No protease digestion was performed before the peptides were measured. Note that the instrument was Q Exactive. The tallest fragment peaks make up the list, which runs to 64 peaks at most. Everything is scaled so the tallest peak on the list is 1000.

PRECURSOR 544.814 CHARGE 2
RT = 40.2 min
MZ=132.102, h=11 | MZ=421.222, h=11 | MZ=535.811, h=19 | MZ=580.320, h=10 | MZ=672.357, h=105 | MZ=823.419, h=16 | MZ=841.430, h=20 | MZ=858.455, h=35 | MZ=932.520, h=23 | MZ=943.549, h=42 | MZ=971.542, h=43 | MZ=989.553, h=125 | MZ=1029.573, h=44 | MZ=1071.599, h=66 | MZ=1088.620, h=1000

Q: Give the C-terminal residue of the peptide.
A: V (valine).

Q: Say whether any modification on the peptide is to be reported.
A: None.

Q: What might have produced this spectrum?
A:
1. RPRFDVSLV (near certain, 99%)

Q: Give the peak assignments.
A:
932.520	y8
672.357	b5
858.455	b7 +VS
971.542	b8 +L
841.430	b7-NH3
421.222	b7-NH3^2
943.549	a8
535.811	prec-H2O^2
1088.620	prec

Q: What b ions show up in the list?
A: b5, b7 and b8.